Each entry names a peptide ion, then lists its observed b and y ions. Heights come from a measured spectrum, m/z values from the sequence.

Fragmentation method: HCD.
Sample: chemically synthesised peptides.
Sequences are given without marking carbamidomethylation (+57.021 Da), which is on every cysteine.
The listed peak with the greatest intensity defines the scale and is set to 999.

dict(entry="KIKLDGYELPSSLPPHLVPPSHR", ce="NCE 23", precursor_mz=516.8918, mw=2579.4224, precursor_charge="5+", mzs=np.array([175.119, 242.186, 297.161, 379.549, 409.742, 471.767, 474.263, 475.265, 496.263, 507.616, 520.293, 530.805, 545.311, 568.820, 593.315, 622.848, 625.362, 630.356, 663.379, 666.364, 668.878, 692.384, 712.394, 722.906, 760.920, 947.520, 1060.604]), intensities=np.array([24, 24, 244, 122, 49, 73, 268, 49, 97, 804, 73, 634, 73, 999, 268, 73, 73, 49, 73, 244, 146, 49, 171, 49, 97, 73, 49]), annotation=["y1", "b2", "y5++", "y10+++", "b7++", "y8++", "b8++", "y13+++", "y4", "y14+++", "y9++", "b9++", "y15+++", "y10++", "y5", "b11++", "y11++", "b17+++", "b18+++", "b12++", "y12++", "y6", "y13++", "b13++", "y14++", "b8", "b9"])

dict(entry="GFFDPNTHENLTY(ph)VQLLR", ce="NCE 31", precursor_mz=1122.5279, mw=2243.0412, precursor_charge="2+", mzs=np.array([175.119, 205.097, 288.203, 401.287, 529.346, 628.414, 733.364, 779.336, 783.887, 871.444, 889.435, 916.395, 946.949, 972.491, 1020.483, 1045.437, 1085.575, 1159.480, 1199.618, 1328.661, 1465.720, 1566.768]), intensities=np.array([130, 30, 40, 20, 40, 70, 80, 20, 80, 60, 999, 70, 70, 150, 70, 30, 80, 20, 160, 100, 80, 30]), annotation=["y1", "b2", "y2", "y3", "y4", "y5", "y11++", "b7", "y12++", "y6", "y14++", "b8", "y15++", "y7", "y16++", "b9", "y8", "b10", "y9", "y10", "y11", "y12"])

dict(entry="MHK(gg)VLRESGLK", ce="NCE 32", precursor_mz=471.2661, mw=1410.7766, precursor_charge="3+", mzs=np.array([147.113, 260.197, 269.107, 317.218, 345.201, 401.743, 404.250, 440.253, 451.277, 504.774, 533.293, 548.290, 572.346, 576.801, 610.313, 633.343, 640.875, 689.394, 723.397, 802.478, 901.547, 1095.573, 1143.684, 1152.594]), intensities=np.array([420, 40, 679, 40, 20, 40, 80, 50, 140, 40, 40, 80, 999, 410, 40, 110, 929, 40, 10, 80, 120, 20, 30, 90]), annotation=["y1", "y2", "b2", "y3", "y6++", "y7++", "y4", "b6++", "y8++", "b7++", "y5", "b8++", "y9++", "b9++", "b4", "b10++", "y10++", "y6", "b5", "y7", "y8", "b8", "y9", "b9"])

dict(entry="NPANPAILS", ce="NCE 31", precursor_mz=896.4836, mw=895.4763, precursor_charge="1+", mzs=np.array([212.103, 283.140, 397.183, 500.308, 565.273, 678.357, 791.441]), intensities=np.array([649, 999, 879, 350, 300, 270, 140]), annotation=["b2", "b3", "b4", "y5", "b6", "b7", "b8"])

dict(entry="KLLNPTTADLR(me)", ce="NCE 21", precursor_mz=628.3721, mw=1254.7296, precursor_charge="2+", mzs=np.array([242.186, 302.219, 355.270, 394.219, 451.241, 469.313, 564.325, 787.431, 901.474, 954.525, 1014.558, 1067.609, 1127.642]), intensities=np.array([40, 999, 50, 20, 10, 80, 30, 270, 120, 919, 130, 10, 70]), annotation=["b2", "y2", "b3", "y7++", "y8++", "b4", "y10++", "y7", "y8", "b9", "y9", "b10", "y10"])

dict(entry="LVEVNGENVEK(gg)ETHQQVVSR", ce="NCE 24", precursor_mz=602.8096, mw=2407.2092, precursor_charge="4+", mzs=np.array([213.160, 342.202, 441.271, 460.288, 477.759, 518.606, 542.281, 618.642, 656.656, 663.350, 689.679, 716.405, 727.871, 732.693, 765.716, 777.405, 834.427, 898.948, 927.459, 984.480, 1034.014]), intensities=np.array([280, 70, 20, 20, 40, 20, 20, 50, 280, 90, 240, 30, 180, 999, 160, 70, 90, 40, 110, 190, 30]), annotation=["b2", "b3", "b4", "y4", "y8++", "y12+++", "y9++", "y15+++", "y16+++", "y10++", "y17+++", "y6", "y11++", "y18+++", "y19+++", "y12++", "y13++", "y14++", "y15++", "y16++", "y17++"])

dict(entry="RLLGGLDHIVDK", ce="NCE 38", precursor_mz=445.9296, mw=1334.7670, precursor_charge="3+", mzs=np.array([147.113, 262.140, 270.192, 306.179, 361.208, 383.277, 431.748, 440.298, 474.292, 488.290, 497.319, 610.404, 611.351, 725.430, 862.489]), intensities=np.array([220, 250, 90, 60, 110, 40, 290, 70, 80, 20, 310, 90, 20, 999, 140]), annotation=["y1", "y2", "b2", "y5++", "y3", "b3", "b8++", "b4", "y4", "b9++", "b5", "b6", "y5", "b7", "b8"])

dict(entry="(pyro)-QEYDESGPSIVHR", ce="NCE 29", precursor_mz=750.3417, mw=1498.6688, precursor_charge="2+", mzs=np.array([175.119, 241.082, 312.178, 354.711, 383.222, 404.145, 411.246, 426.738, 491.259, 519.172, 524.330, 548.773, 611.362, 630.304, 648.215, 708.415, 735.247, 765.437, 792.268, 852.469, 889.321, 976.353, 981.511, 1096.538, 1325.564]), intensities=np.array([370, 40, 589, 100, 110, 200, 699, 170, 170, 539, 130, 160, 90, 130, 200, 669, 120, 999, 40, 909, 10, 10, 190, 130, 50]), annotation=["y1", "b2", "y2", "y6++", "y7++", "b3", "y3", "y8++", "y9++", "b4", "y4", "y10++", "y5", "y11++", "b5", "y6", "b6", "y7", "b7", "y8", "b8", "b9", "y9", "y10", "b12"])